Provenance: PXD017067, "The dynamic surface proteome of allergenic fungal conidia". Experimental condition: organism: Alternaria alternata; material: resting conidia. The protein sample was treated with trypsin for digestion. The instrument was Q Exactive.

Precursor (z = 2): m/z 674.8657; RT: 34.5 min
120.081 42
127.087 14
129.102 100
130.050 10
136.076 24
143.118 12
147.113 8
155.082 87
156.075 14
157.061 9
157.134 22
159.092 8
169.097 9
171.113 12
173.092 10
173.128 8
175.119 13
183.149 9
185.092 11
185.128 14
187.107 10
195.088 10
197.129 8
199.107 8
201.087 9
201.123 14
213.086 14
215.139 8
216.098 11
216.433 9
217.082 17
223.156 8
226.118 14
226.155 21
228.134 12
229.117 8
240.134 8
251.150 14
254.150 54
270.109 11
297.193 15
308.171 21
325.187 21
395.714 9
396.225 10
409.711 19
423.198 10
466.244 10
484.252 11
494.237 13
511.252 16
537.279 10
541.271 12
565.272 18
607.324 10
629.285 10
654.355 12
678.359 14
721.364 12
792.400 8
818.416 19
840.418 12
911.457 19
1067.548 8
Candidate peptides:
* LAPGVAADIGHINT [good, 90%]
Modified residues: none | Elemental formula: C59H97N17O19 | Calculated monoisotopic mass: 1347.7147 Da | Error: +1.6 ppm | Intensity explained: 14% | Precursor neutral mass: 1347.717 Da | Order not fixed by the main ion series: L1-A2, G4-V5, A7-D8, H11-T14
Explained peaks:
157.13	a2
185.13	b2
216.10	y2-H2O
217.08	y2-NH3
466.24	y4-H2O
484.25	y4
541.27	y5
654.36	y6
840.42	y8
911.46	y9
1067.55	y11